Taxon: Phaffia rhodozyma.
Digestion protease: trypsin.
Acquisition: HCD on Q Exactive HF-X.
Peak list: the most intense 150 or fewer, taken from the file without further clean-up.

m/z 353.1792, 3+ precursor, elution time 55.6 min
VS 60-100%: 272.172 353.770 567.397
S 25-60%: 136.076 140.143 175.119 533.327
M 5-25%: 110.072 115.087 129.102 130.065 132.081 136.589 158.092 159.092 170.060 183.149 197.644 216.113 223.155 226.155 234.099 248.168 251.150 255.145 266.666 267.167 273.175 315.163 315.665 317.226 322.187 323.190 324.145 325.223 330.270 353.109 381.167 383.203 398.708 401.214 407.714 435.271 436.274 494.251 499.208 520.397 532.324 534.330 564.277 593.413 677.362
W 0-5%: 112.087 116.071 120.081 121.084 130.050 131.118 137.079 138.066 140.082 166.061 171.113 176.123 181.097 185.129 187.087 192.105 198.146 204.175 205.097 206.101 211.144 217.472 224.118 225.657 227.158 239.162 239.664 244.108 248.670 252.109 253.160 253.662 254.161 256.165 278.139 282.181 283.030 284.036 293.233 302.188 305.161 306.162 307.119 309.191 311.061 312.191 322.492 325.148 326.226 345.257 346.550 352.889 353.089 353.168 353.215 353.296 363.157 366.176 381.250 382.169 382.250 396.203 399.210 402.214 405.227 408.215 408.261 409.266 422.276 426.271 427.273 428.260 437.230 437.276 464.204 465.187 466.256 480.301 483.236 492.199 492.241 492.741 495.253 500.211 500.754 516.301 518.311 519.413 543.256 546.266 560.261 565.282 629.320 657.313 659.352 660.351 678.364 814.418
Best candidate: GWHLYEPR, 99%
Modified residues: none
Calculated mass: 1056.5141 Da
Precursor error: +1.6 ppm
Share of listed intensity explained: 40%
Bond coverage: 7 of 7
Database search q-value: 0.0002
Precursor neutral mass: 1056.516 Da
Order not fixed by the main ion series: none
Fragment ions:
  110.072 H immonium
  112.087 R-NH3 immonium
  136.076 Y immonium
  136.589 y2²⁺
  137.079 Y immonium M+1
  158.092 y1-NH3
  159.092 W immonium
  175.119 y1
  176.123 y1 M+1
  192.105 y3-H2O²⁺
  216.113 a2
  223.155 internal-HL-CO
  244.108 b2
  251.150 internal-HL
  254.161 y2-H2O
  255.145 y2-NH3
  272.172 y2
  273.175 y2 M+1
  324.145 internal-WH
  325.148 internal-WH M+1
  363.157 b3-H2O
  381.167 b3
  382.169 b3 M+1
  383.203 y3-H2O
  398.708 y6-H2O²⁺
  399.210 y6-H2O²⁺ M+1
  401.214 y3
  402.214 y3 M+1
  407.714 y6²⁺
  408.215 y6²⁺ M+1
  437.230 internal-WHL
  466.256 a4
  492.241 y7-NH3²⁺
  492.741 y7-NH3²⁺ M+1
  494.251 b4
  495.253 b4 M+1
  500.754 y7²⁺
  543.256 internal-HLYE
  546.266 y4-H2O
  564.277 y4
  565.282 y4 M+1
  629.320 a5
  657.313 b5
  659.352 y5-H2O
  660.351 y5-H2O M+1
  677.362 y5
  678.364 y5 M+1
  814.418 y6
Looks chimeric with: PKVPTPLFR [z=3] - b2 226.155, y2 322.187, b3 325.223, b4 422.276, y3 435.271, y4 532.324